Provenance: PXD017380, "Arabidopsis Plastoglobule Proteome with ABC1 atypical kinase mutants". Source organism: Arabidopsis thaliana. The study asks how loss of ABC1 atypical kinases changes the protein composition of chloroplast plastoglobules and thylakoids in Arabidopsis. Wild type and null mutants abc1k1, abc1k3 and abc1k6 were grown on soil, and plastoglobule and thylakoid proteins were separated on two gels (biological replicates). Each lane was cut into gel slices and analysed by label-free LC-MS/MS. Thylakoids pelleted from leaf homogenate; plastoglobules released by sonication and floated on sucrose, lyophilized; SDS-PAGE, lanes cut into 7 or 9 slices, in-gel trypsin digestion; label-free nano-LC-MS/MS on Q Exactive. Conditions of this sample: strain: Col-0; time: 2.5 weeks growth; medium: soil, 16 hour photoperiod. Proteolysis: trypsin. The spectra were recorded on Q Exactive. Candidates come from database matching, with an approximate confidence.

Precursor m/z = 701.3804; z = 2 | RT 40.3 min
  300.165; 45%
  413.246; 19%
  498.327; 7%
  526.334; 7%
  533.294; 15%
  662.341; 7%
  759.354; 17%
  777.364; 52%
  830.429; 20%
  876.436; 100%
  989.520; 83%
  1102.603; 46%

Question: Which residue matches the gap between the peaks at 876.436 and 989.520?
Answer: The spacing comes out at 113.084. That corresponds to leucine or isoleucine (L/I), residue mass 113.084.

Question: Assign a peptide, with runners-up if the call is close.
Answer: GLELLVS(fo)EGESIK (very likely, 90%)

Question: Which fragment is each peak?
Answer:
  533.29 y5
  662.34 y6
  777.36 y7
  876.44 y8
  989.52 y9
  1102.60 y10
  413.25 b4
  759.35 y7-H2O

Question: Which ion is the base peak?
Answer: The signal at m/z 876.436 corresponds to y8, namely the last 8 residues (VSEGESIK), charge 1+.

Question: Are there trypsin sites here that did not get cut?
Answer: None were missed.

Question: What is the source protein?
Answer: Cytochrome f (petA, P56771), residues 245 to 257; it is shared, with other genes numbering 1.

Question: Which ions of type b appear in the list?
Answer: b4.